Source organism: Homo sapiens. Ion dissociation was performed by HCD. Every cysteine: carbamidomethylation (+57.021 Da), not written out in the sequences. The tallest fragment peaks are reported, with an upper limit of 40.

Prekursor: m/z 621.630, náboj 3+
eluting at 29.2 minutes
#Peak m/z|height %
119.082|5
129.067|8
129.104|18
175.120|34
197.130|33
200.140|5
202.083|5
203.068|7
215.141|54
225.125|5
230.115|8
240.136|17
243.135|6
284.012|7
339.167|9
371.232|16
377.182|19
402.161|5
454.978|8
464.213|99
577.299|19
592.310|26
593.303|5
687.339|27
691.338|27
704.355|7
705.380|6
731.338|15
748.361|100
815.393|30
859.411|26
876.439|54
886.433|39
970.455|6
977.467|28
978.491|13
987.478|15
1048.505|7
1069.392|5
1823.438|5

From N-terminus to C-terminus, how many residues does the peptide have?
The peptide has 17 residues.

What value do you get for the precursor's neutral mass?
1861.868 Da [(m/z − 1.00728) × 3].

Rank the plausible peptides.
KEINSDQATQGNISSDR
P(correct): 90%

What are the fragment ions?
* 175.120 = y(1)
* 202.083 = NS internal
* 203.068 = SD internal
* 215.141 = EI-28 internal
* 225.125 = EI-18 internal
* 230.115 = TQ internal
* 240.136 = b(2)-18
* 243.135 = EI internal
* 371.232 = b(3)
* 377.182 = y(3)
* 464.213 = y(4)
* 577.299 = y(5)
* 687.339 = b(6)
* 691.338 = y(6)
* 731.338 = y(7)-17
* 748.361 = y(7)
* 815.393 = b(7)
* 886.433 = b(8)
* 970.455 = b(9)-17
* 977.467 = y(9)
* 987.478 = b(9)
* 1048.505 = y(10)

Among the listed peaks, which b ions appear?
b3, b6, b7, b8 and b9.

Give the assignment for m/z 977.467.
That peak, m/z 977.467, is y(9): the last 9 residues (TQGNISSDR), charge 1+.

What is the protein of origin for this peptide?
Sister chromatid cohesion protein PDS5 homolog A (PDS5A, Q29RF7), residues 1219 to 1235.